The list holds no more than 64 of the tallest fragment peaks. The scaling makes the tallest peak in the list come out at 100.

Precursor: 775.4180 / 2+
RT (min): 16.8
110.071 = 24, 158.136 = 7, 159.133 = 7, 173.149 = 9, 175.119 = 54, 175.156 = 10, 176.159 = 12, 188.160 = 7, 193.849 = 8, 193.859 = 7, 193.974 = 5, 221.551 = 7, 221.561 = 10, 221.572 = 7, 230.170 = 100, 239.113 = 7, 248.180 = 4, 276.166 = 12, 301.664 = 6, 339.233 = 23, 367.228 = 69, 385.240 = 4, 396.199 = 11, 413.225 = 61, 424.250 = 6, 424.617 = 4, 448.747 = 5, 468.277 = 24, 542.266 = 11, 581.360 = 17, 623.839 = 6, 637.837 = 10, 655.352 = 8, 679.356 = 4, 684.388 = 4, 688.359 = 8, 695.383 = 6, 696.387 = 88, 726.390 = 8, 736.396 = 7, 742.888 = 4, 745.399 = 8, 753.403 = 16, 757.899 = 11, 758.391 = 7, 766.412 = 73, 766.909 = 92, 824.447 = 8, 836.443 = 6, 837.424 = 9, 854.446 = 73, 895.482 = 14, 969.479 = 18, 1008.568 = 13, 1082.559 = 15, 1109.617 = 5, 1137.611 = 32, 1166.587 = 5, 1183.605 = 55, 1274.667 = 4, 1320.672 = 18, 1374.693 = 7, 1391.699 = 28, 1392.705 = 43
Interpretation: [+229.1629]-HTLDQALEHTR
Est. probability: 99%
Modified residues: a TMT 6/10/11-plex tag on the N-terminus
Elemental formula: C63[13C]4H109N20[15N]O21
Monoisotopic mass: 1548.8211 Da
Error: +0.2 ppm
Matched intensity: 77%
Cleavages seen: 10 of 10
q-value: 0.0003
Precursor neutral mass: 1548.821 Da
Residues the ladder does not order: none
Annotation: 110.071: H immonium, 175.119: y1+, 230.170: intact tag, 239.113: internal-HT, 276.166: y2+, 339.233: a1+, 367.228: b1+, 396.199: y3-NH3+, 413.225: y3+, 468.277: b2+, 542.266: y4+, 581.360: b3+, 637.837: b9++, 655.352: y5+, 679.356: b10-H2O++, 688.359: b10++, 696.387: b4+, 726.390: y6+, 766.412: precursor-H2O++, 766.909: precursor-NH3++, 824.447: b5+, 836.443: y7-H2O+, 837.424: y7-NH3+, 854.446: y7+, 895.482: b6+, 969.479: y8+, 1008.568: b7+, 1082.559: y9+, 1109.617: a8+, 1137.611: b8+, 1166.587: y10-NH3+, 1183.605: y10+, 1274.667: b9+

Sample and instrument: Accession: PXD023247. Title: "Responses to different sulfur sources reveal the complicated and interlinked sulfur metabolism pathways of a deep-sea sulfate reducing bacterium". The sample was obtained from Oceanidesulfovibrio marinus. Sample details: run type: fraction series; strain: CS1; material: cells. The digestion used trypsin. Run on Q Exactive Plus, fragmented with HCD.